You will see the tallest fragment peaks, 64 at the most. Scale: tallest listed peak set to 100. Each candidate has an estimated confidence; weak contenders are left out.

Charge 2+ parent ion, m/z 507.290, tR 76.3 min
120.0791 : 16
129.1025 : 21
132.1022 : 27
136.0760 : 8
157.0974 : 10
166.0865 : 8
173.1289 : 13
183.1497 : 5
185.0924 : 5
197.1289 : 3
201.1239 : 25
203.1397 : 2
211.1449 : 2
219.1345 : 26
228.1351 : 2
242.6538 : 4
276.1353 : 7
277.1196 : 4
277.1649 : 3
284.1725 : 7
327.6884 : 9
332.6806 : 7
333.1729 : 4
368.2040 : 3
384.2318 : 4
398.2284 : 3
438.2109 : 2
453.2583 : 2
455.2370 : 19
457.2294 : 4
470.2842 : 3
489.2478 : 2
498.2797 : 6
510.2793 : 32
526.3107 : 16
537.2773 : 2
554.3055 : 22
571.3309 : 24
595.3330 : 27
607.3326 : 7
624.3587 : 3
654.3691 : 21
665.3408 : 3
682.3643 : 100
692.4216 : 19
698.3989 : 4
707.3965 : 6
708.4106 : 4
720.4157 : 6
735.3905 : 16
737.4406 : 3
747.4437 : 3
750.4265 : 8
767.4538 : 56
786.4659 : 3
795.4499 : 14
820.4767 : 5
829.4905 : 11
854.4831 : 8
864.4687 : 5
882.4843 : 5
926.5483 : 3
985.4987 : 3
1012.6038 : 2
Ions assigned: 132.1022 = y1; 219.1345 = y2; 829.4905 = y7; 926.5483 = y8; 185.0924 = b2; 455.2370 = b4; 554.3055 = b5; 682.3643 = b6; 795.4499 = b7; 398.2284 = b7++; 882.4843 = b8; 201.1239 = y2-H2O; 438.2109 = b4-NH3; 537.2773 = b5-NH3; 665.3408 = b6-NH3; 332.6806 = b6-H2O++; 333.1729 = b6-NH3++; 864.4687 = b8-H2O; 157.0974 = a2; 526.3107 = a5; 654.3691 = a6; 767.4538 = a7; 854.4831 = a8; 228.1351 = internal-VQ; 368.2040 = internal-PNR; 498.2797 = internal-NRVQ; 595.3330 = internal-PNRVQ
Matches:
1) SPNRVQISL, confident, 99%
Elemental formula: C43H76N14O14 | Monoisotopic mass: 1012.5665 Da | Intensity explained: 61% | Cleavages seen: 7 of 8 | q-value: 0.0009 | Protein: Collagen alpha-1(XII) chain (COL12A1, Q99715) | Residues: 473-481 | Species: Homo sapiens | Measured neutral mass: 1012.565 Da

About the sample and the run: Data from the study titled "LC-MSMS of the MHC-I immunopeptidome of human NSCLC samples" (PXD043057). The sample originates from Homo sapiens. No protease digestion was performed before the peptides were measured. Measurements were performed with orbitrap as the instrument.